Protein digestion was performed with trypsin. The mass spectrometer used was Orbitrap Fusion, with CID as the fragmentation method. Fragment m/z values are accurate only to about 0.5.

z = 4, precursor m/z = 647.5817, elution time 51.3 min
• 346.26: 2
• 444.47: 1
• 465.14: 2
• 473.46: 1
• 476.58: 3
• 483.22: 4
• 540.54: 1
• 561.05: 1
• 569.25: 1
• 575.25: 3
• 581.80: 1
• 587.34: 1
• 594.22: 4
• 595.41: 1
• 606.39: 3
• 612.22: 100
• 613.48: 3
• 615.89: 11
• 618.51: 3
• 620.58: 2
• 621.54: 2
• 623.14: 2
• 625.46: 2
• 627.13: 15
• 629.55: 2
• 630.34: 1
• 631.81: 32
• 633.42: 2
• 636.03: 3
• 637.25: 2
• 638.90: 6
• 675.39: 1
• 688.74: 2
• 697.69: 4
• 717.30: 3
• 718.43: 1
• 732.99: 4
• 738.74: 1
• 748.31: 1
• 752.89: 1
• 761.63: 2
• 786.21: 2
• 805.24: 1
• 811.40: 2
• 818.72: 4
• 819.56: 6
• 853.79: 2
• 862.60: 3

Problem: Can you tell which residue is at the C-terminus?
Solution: Residue: arginine (R).

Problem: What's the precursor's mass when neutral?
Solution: Evaluating 4 × (m/z − 1.00728) gives 2586.298 Da.

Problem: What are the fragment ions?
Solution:
483.22,y4
732.99,b10++
862.60,b13++
618.51,b7++
717.30,y6
761.63,b11++
718.43,y6 M+1

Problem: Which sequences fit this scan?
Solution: [TMT6plex]-LK[TMT6plex]VEGYSGTAGDSM[Oxidation]AYHNGR
How sure: very high, 99%
Runners-up: none in contention

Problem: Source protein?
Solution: Tenascin (TNC, P24821), residues 2101 to 2120.

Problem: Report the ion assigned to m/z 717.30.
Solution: That peak, m/z 717.30, is y6: the last 6 residues (AYHNGR), charge 1+.

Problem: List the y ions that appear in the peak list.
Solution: y4 and y6.

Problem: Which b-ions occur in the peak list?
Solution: b7, b10, b11 and b13.